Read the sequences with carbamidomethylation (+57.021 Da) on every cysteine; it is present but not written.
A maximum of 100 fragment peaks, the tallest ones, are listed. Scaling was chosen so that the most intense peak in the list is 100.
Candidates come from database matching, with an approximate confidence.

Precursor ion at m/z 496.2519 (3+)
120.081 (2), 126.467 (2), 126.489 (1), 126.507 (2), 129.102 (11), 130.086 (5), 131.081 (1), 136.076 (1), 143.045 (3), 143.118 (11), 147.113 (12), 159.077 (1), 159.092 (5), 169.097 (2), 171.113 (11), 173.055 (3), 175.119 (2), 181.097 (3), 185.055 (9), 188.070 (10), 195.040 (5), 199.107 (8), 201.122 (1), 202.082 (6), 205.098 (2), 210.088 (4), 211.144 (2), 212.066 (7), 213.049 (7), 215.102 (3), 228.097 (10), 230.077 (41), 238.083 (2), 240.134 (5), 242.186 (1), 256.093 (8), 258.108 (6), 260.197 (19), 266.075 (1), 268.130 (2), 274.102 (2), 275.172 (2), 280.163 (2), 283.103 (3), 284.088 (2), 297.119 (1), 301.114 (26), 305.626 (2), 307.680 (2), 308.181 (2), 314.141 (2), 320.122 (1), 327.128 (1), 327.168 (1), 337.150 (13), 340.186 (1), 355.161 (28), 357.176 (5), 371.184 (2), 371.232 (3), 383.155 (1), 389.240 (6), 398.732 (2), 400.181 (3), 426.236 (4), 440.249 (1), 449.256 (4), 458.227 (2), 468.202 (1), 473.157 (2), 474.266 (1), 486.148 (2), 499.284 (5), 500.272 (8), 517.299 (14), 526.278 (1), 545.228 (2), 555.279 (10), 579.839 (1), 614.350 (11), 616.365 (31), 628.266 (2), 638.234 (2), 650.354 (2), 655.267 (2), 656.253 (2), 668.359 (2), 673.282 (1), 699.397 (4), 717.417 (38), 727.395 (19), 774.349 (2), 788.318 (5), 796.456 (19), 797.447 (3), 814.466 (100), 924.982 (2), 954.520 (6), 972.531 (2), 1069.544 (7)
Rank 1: DNAVDGTPTVQELK
Confidence: very high, 99%
Modified residues: none
Error: +1.9 ppm
Share of listed intensity explained: 72%
Bond coverage: 11 of 13
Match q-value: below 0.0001
Measured neutral mass: 1485.734 Da
Order taken from the database: D1-N2, G6-T7
Matched peaks: 129.102 y1-H2O | 130.086 y1-NH3 | 131.081 internal-GT-CO | 143.118 internal-AV-CO | 147.113 y1 | 159.077 internal-GT | 171.113 internal-AV | 173.055 internal-DG | 181.097 internal-TP-H2O | 199.107 internal-TP | 201.122 internal-TV | 202.082 a2 | 212.066 b2-H2O | 213.049 b2-NH3 | 215.102 internal-VD | 230.077 b2 | 242.186 y2-H2O | 256.093 internal-DGT-H2O | 258.108 internal-QE | 260.197 y2 | 274.102 internal-DGT | 283.103 b3-H2O | 284.088 b3-NH3 | 301.114 b3 | 357.176 internal-VQE | 371.232 y3-H2O | 383.155 b4-NH3 | 389.240 y3 | 398.732 y7-H2O++ | 400.181 b4 | 426.236 internal-PTVQ | 449.256 y8-H2O++ | 458.227 internal-TVQE | 499.284 y4-H2O | 500.272 y4-NH3 | 517.299 y4 | 555.279 internal-PTVQE | 616.365 y5 | 655.267 b7-H2O | 656.253 b7-NH3 | 668.359 internal-PTVQEL | 673.282 b7 | 699.397 y6-H2O | 717.417 y6 | 796.456 y7-H2O | 797.447 y7-NH3 | 814.466 y7 | 954.520 y9-H2O | 972.531 y9 | 1069.544 y10-H2O

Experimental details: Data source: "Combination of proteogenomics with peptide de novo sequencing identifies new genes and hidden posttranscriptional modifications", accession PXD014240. In terms of species, the sample is from Sordaria macrospora. Recorded for this sample: strain: R19027 (wild type); genotype: wild type; genome: PRJNA391581; material: mycelium; time: 7 days; medium: BMM liquid medium; method: trypsin digestion, pH 8. Peptides were generated by digestion with trypsin.